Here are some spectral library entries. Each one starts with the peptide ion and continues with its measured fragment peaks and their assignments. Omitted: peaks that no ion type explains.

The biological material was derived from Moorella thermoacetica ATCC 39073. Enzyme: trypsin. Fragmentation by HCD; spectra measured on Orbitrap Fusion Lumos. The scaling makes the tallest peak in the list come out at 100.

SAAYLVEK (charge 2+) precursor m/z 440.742
moz:129.10; y:46; ann:y1-H2O
moz:130.09; y:25; ann:y1-NH3
moz:131.08; y:100; ann:a2
moz:136.08; y:82; ann:Y immonium
moz:147.11; y:39; ann:y1
moz:159.08; y:49; ann:b2
moz:258.14; y:69; ann:y2-H2O
moz:276.16; y:26; ann:y2
moz:348.19; y:32; ann:int. AYL
moz:375.23; y:26; ann:y3
moz:488.31; y:25; ann:y4
moz:651.37; y:25; ann:y5
moz:722.41; y:52; ann:y6
Estimated probability: 0.99

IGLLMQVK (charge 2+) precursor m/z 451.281
moz:129.10; y:5; ann:y1-H2O
moz:130.09; y:4; ann:y1-NH3
moz:143.12; y:12; ann:a2
moz:147.11; y:6; ann:y1
moz:171.11; y:20; ann:b2
moz:199.18; y:9; ann:int. LL-CO
moz:217.14; y:4; ann:int. LM-CO
moz:227.18; y:5; ann:int. LL
moz:245.13; y:3; ann:int. LM
moz:246.18; y:11; ann:y2
moz:260.11; y:12; ann:int. MQ
moz:284.20; y:22; ann:b3
moz:356.23; y:8; ann:y3-H2O
moz:357.21; y:9; ann:y3-NH3
moz:359.17; y:6; ann:int. MQV
moz:373.19; y:16; ann:int. LMQ
moz:374.24; y:11; ann:y3
moz:415.24; y:6; ann:int. GLLM
moz:472.26; y:5; ann:int. LMQV
moz:505.28; y:41; ann:y4
moz:618.37; y:40; ann:y5
moz:731.45; y:24; ann:y6
moz:771.44; y:2; ann:y7-NH3
moz:788.47; y:100; ann:y7
Estimated probability: 0.99

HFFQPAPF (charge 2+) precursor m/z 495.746
moz:110.07; y:21; ann:H immonium
moz:120.08; y:36; ann:F immonium
moz:257.14; y:8; ann:a2
moz:263.14; y:100; ann:y2
moz:280.64; y:8; ann:b4++
moz:285.13; y:23; ann:b2
moz:414.19; y:16; ann:b3-H2O
moz:432.20; y:10; ann:b3
moz:560.26; y:52; ann:b4
moz:700.36; y:7; ann:a6
moz:728.36; y:18; ann:b6
Estimated probability: 0.85